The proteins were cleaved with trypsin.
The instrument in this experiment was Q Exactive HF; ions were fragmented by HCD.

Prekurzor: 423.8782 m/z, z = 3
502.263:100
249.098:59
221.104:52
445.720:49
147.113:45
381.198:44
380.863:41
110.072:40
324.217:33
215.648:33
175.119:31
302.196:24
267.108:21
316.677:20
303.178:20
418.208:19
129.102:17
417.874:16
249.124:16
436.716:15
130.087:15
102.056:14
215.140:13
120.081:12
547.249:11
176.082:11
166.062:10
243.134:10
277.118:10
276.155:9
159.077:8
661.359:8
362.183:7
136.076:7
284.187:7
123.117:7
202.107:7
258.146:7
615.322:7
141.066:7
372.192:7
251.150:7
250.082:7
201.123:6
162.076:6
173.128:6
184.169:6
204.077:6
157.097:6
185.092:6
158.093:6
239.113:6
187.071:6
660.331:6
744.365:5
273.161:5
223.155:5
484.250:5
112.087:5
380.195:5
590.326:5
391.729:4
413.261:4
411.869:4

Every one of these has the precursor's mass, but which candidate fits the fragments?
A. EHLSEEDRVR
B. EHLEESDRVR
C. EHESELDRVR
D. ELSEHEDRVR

B

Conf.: almost certain, 99%
Fragment ions: 102.056 [a1], 110.072 [H immonium], 112.087 [R-17 immonium], 158.093 [y1-17], 175.119 [y1], 215.140 [LE-28 internal], 215.648 [y3^2], 223.155 [HL-28 internal], 239.113 [a2], 243.134 [LE internal], 249.098 [b2-18], 251.150 [HL internal], 267.108 [b2], 273.161 [y4^2], 316.677 [y5^2], 362.183 [b3-18], 372.192 [y6-18^2], 380.195 [b3], 380.863 [y9^3], 381.198 [y6^2], 413.261 [y3-17], 417.874 [prec-18^3], 418.208 [prec-18^3 M+1], 436.716 [y7-18^2], 445.720 [y7^2], 502.263 [y8^2], 615.322 [y5-17], 744.365 [y6-17]